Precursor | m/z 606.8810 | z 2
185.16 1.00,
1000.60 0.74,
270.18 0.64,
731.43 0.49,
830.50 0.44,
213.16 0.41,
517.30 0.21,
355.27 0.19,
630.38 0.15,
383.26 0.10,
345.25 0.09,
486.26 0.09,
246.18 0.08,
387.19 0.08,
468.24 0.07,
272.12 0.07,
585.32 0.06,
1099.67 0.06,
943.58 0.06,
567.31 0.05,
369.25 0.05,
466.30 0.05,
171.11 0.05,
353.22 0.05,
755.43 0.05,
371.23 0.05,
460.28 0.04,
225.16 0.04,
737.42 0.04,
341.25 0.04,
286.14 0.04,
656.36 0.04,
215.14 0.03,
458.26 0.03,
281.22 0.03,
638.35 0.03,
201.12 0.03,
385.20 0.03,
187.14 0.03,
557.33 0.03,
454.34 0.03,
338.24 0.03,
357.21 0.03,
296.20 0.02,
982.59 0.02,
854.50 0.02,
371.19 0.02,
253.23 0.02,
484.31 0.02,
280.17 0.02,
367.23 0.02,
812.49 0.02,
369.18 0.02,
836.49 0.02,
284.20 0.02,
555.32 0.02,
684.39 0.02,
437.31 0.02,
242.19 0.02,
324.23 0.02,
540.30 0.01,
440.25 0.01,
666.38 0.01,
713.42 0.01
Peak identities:
246.18: y2
345.25: y3
460.28: y4
517.30: y5
630.38: y6
731.43: y7
830.50: y8
943.58: y9
1000.60: y10
1099.67: y11
213.16: b2
270.18: b3
383.26: b4
713.42: y7-H2O
357.21: y7-H2O(2+)
812.49: y8-H2O
982.59: y10-H2O
185.16: a2
242.19: a3
355.27: a4
171.11: internal GL
187.14: internal TL-CO
201.12: internal VT
215.14: internal TL
272.12: internal GDV
286.14: internal LGD
369.25: internal VGLV
371.19: internal GDVV
371.23: internal GLVT
385.20: internal LGDV
387.19: internal TLGD
Call: LVGLVTLGDVVK (prob. 99%)
Precursor mass error: -1.2 ppm
Order taken from the database: V11-K12

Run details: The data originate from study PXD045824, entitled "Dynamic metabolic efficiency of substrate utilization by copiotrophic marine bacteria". The study covers Alteromonas macleodii and Ruegeria pomeroyi DSS-3. The sample: strain: DSS-3; material: cells; medium: acetate. Enzyme used for proteolysis: trypsin. Instrument used: Orbitrap Fusion.